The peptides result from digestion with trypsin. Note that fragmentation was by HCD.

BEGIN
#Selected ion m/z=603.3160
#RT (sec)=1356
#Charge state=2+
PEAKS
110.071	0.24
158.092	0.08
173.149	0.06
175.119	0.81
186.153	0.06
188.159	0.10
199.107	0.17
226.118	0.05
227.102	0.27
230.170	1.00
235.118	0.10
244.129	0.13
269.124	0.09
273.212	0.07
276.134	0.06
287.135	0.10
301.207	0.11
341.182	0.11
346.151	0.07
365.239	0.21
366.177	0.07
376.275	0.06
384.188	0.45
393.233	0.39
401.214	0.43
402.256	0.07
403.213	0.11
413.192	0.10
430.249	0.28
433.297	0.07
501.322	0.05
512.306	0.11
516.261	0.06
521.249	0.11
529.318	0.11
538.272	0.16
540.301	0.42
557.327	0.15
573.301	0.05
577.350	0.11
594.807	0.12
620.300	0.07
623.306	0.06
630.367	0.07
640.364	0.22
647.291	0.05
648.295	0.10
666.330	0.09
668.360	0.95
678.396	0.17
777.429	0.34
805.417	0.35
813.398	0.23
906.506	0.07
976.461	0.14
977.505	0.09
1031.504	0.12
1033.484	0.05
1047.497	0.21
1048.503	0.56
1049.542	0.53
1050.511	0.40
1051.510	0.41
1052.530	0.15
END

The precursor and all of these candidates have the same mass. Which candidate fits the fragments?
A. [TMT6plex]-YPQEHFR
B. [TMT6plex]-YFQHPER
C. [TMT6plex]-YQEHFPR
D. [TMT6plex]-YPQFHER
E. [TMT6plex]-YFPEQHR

Candidate B.

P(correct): 0.95
Peak labels:
175.12	y1
401.21	y3
538.27	y4
666.33	y5
813.40	y6
393.23	b1
540.30	b2
668.36	b3
805.42	b4
403.21	b4 2+
1031.50	b6
516.26	b6 2+
158.09	y1-NH3
287.14	y2-NH3
384.19	y3-NH3
521.25	y4-NH3
365.24	a1
512.31	a2
640.36	a3
777.43	a4
594.81	prec-NH3 2+
199.11	int. PE-CO
227.10	int. PE
235.12	int. HP
276.13	int. FQ
413.19	int. FQH
110.07	immonium H
230.17	cleaved tag